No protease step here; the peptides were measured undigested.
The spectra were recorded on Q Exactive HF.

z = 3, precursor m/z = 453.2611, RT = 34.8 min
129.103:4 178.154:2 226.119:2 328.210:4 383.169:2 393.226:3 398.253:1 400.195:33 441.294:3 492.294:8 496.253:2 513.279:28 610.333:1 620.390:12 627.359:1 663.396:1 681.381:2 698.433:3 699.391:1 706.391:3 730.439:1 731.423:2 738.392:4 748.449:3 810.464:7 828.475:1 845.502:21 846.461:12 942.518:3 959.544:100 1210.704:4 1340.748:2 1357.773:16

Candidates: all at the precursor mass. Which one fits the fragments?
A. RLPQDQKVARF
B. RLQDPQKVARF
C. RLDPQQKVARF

B fits best.

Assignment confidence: 99%
Fragment matches: y3 = 393.226, y4 = 492.294, y5 = 620.390, y6 = 748.449, y7 = 845.502, b3 = 398.253, b4 = 513.279, b5 = 610.333, b6 = 738.392, y6-NH3 = 731.423, y7-NH3 = 828.475, y8-H2O = 942.518, b4-NH3 = 496.253, prec = 1357.773